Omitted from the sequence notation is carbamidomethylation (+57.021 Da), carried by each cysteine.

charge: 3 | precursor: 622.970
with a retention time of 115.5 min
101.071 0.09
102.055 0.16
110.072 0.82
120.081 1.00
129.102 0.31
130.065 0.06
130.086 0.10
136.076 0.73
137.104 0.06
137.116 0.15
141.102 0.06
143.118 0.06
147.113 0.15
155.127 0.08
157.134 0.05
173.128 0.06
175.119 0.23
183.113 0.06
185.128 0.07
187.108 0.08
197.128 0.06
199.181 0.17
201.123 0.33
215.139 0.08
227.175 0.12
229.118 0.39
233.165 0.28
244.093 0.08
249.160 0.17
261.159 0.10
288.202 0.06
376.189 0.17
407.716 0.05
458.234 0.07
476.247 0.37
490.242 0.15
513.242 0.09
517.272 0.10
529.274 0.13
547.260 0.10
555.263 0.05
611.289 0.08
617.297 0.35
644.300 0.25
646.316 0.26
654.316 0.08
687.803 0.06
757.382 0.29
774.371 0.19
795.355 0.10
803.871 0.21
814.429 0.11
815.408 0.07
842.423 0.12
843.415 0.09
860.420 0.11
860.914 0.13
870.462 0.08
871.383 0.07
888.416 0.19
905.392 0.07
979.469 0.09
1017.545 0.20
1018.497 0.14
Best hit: FLDRYFHNQEENVR
Match probability: 99%
Modified residues: none; Intensity explained: 63%; Bonds covered: 9 of 13; Order taken from the database: R4-F6, E11-V13
Assignments:
* 101.07 = imm. Q
* 102.06 = imm. E
* 110.07 = imm. H
* 120.08 = imm. F
* 136.08 = imm. Y
* 175.12 = y1
* 201.12 = internal LD-CO
* 229.12 = internal LD
* 233.17 = a2
* 244.09 = internal EN
* 261.16 = b2
* 376.19 = b3
* 490.24 = b7++
* 513.24 = y8++
* 517.27 = y4
* 547.26 = b8++
* 611.29 = b9++
* 617.30 = parent-NH3+++
* 646.32 = y5
* 774.37 = y6
* 795.36 = y12-NH3++
* 803.87 = y12++
* 814.43 = a6
* 842.42 = b6
* 860.42 = y13++
* 860.91 = y13++ 13C
* 871.38 = y7-NH3
* 888.42 = y7
* 979.47 = b7

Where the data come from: The sample comes from Homo sapiens. Sample conditions: material: formalin-fixed paraffin-embedded tumor tissue; clinical group: diffuse large B-cell lymphoma; mixed: patient tumor and super-SILAC cell line standard; extract: tryptic peptides, strong anion exchange fractionation. Dissociation method: HCD.